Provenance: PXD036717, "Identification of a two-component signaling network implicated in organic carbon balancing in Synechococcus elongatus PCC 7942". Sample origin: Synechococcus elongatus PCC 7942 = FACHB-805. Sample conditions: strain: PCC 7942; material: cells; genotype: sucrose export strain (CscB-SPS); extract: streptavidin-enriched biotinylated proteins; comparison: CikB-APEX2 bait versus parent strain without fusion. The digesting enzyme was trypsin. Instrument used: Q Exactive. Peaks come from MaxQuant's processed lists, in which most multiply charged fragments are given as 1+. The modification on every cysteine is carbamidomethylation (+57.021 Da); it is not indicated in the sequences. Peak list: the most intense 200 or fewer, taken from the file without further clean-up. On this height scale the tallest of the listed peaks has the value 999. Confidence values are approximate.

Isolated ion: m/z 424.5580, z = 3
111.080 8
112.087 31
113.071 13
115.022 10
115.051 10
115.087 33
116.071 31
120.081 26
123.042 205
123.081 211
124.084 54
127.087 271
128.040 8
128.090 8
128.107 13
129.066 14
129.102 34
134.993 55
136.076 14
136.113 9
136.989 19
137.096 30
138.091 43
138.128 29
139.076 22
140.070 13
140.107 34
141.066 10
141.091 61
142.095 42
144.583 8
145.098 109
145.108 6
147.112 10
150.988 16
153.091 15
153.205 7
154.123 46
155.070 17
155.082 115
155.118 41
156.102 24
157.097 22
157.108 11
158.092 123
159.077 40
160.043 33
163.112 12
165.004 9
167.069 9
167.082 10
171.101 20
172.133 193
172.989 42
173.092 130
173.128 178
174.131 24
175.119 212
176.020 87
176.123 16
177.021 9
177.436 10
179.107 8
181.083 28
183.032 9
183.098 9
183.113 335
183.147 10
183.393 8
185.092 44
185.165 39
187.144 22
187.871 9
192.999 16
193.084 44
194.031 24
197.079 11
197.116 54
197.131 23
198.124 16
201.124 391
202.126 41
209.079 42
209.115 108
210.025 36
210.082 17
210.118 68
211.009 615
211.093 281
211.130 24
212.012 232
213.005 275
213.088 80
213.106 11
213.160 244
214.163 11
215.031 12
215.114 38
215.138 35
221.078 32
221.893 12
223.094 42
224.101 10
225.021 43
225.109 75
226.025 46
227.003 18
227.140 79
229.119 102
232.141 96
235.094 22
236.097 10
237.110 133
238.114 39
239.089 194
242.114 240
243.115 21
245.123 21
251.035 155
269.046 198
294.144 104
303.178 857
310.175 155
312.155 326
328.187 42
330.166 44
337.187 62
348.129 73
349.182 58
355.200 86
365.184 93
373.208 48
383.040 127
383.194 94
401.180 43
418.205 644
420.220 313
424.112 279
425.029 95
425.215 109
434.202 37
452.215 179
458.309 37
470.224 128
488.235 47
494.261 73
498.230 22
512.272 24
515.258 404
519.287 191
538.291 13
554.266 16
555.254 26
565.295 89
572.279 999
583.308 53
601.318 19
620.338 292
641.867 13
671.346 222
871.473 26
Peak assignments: y1 +R 175.119, y2 +G 232.141, y3 +A 303.178, y4 +D 418.205, y5 +P 515.258, y6 +G 572.279, y7 +V 671.346, b2 +EV 229.119, b3 +T 330.166, b5 +AS 488.235, b6 +L 601.318, y1-H2O 157.108, y1-NH3 158.092, y2-NH3 215.114, y4-NH3 401.180, y5-NH3 498.230, y6-H2O 554.266, y6-NH3 555.254, b3-H2O 312.155, b4-H2O 383.194, b5-H2O 470.224, b6-H2O 583.308, a2 201.124, int(TASL) 373.208, immonium R-NH3 112.087, y1 13C 176.123, a2 13C 202.126
Peptide candidates:
1. EVTASLVGPDAGR - 0.99
Mods: none
Calculated mass: 1270.6517 Da
Matched intensity: 35%
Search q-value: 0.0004
Protein match: Allophycocyanin beta chain (apcB, P06113)
Organism: Synechococcus sp.